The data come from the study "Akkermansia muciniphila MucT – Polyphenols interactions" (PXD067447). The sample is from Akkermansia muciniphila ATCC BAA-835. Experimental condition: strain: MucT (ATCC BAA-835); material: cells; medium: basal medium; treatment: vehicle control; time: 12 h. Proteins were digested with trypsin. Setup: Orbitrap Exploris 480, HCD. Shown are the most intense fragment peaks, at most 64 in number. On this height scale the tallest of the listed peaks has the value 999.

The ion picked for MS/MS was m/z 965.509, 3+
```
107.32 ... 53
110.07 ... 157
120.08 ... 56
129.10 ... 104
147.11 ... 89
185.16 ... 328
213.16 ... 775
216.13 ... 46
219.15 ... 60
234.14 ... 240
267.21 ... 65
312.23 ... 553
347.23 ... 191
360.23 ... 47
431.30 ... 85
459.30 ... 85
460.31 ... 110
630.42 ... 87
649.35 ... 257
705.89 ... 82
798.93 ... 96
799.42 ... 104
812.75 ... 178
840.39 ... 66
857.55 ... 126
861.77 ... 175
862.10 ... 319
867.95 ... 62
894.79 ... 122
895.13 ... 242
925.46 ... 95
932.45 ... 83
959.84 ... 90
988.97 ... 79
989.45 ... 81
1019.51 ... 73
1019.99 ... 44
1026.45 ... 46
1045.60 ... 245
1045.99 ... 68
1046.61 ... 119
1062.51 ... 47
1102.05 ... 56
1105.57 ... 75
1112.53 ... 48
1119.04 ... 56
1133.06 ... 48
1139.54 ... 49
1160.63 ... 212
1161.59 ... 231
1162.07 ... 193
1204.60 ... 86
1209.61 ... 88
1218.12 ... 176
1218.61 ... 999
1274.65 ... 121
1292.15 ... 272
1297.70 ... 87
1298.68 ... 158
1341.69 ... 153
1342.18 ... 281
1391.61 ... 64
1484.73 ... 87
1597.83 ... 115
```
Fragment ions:
mz,ion
147.11,y1 +K
234.14,y2 +S
347.23,y3 +L
460.31,y4 +I
630.42,y6 +GL
857.55,y9 +GGI
1045.60,y11 +GM
1160.63,y12 +D
1297.70,y13 +H
649.35,y13^2+
705.89,y14^2+ +I
798.93,y16^2+ +GE
1105.57,y22^2+
1218.61,y24^2+ +PE
1292.15,y25^2+ +F
861.77,y25^3+
1341.69,y26^2+ +V
894.79,y26^3+
213.16,b2 +VL
312.23,b3 +V
459.30,b4 +F
1298.68,b12
1484.73,b14 +GE
1597.83,b15 +I
799.42,b15^2+
867.95,b16^2+ +H
925.46,b17^2+ +D
1019.51,b19^2+ +GM
1133.06,b22^2+ +GGI
1218.12,b24^2+ +GL
1274.65,b25^2+ +I
129.10,y1-H2O
216.13,y2-H2O
1161.59,y23-NH3^2+
1209.61,b24-NH3^2+
185.16,a2
431.30,a4
959.84,prec-NH3^3+
360.23,int(LVF)
110.07,imm H
120.08,imm F
862.10,y25^3+ 13C
895.13,y26^3+ 13C
1342.18,y26^2+ 13C
Proposed sequence: VLVFPEGSRTPDGEIHDGMGGIGLILSK (0.99)
Modifications: none; Bond coverage: 15 of 27; Protein: Phospholipid/glycerol acyltransferase (Amuc_0595, B2UPF5); Position in protein: 107-134; Precursor neutral mass: 2893.505 Da; Residues whose order the peaks leave open: V1-L2, P5-E6, G7-D12, G13-E14, G18-M19, G20-I22, G23-L24